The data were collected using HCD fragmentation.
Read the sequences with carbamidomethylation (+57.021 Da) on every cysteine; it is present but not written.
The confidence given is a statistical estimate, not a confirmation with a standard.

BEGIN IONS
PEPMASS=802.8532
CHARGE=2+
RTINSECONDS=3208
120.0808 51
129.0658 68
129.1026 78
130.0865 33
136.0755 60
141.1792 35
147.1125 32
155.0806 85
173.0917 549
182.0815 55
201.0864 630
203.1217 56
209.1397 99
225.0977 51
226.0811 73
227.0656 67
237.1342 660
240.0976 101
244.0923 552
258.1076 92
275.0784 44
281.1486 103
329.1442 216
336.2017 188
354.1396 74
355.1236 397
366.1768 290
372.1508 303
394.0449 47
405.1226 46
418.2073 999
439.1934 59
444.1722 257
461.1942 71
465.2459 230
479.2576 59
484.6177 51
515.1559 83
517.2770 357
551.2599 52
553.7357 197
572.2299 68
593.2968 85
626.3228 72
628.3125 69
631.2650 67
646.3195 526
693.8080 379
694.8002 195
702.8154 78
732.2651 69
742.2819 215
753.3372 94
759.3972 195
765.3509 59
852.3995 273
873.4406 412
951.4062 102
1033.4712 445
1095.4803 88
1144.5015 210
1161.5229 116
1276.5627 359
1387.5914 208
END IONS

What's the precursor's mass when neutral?
Applying (m/z − 1.00728) × 2 yields 1603.692 Da.

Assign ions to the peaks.
136.0755 -> imm(Y); 173.0917 -> a2; 182.0815 -> y1; 201.0864 -> b2; 209.1397 -> VH-28 internal; 237.1342 -> VH internal; 240.0976 -> EQ-18 internal; 244.0923 -> QD internal; 258.1076 -> EQ internal; 275.0784 -> CN internal; 281.1486 -> y2; 329.1442 -> b3; 336.2017 -> VHV internal; 366.1768 -> EVH internal; 372.1508 -> QDQ internal; 418.2073 -> y3; 444.1722 -> b4; 465.2459 -> EVHV internal; 479.2576 -> LEVH internal; 517.2770 -> y4; 572.2299 -> b5; 628.3125 -> y5-18; 646.3195 -> y5; 693.8080 -> y11-18(2+); 702.8154 -> y11(2+); 732.2651 -> b6; 759.3972 -> y6; 873.4406 -> y7; 1033.4712 -> y8; 1144.5015 -> y9-17; 1161.5229 -> y9; 1276.5627 -> y10; 1387.5914 -> y11-17

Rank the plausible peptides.
AEQDQCNLEVHVY
Conf.: 0.99

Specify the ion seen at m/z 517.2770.
m/z 517.2770 is due to y4, that is, the last 4 residues (VHVY), charge 1+.